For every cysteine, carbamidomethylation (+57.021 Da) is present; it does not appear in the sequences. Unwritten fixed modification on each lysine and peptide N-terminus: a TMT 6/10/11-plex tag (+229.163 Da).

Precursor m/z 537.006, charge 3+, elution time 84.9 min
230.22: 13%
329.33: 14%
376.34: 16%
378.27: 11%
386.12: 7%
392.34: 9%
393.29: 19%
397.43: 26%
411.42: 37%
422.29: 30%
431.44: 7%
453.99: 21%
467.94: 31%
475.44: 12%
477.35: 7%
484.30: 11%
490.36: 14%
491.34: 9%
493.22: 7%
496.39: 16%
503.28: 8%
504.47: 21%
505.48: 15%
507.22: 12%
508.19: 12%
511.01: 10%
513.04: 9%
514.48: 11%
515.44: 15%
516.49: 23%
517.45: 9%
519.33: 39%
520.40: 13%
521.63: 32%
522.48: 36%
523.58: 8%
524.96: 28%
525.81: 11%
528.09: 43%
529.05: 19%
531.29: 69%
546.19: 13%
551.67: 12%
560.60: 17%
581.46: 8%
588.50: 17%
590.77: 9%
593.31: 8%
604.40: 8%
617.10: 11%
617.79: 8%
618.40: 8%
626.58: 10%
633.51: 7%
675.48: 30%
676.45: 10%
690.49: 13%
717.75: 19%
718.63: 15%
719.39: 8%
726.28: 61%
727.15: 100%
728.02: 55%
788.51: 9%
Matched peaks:
  376.34 y_1
  490.36 y_2
  618.40 y_3
  675.48 y_4
  788.51 y_5
  411.42 b_3++
  467.94 b_4++
  496.39 b_5++
  560.60 b_6++
  531.29 precursor-H2O+++
  676.45 y_4 13C
Sequence: KSFIGQNK (98%)
Modifications: only the fixed ones; Monoisotopic mass: 1607.9968 Da; Protein match: RUN and FYVE domain-containing protein 1 (RUFY1, Q96T51); Taxon: Homo sapiens; Neutral mass: 1607.996 Da

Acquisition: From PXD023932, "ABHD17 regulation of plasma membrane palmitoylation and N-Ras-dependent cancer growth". Sample: Homo sapiens. The proteins underwent trypsin digestion. MS/MS fragmentation: CID. Low-resolution MS/MS; allow 0.5 m/z on fragment masses.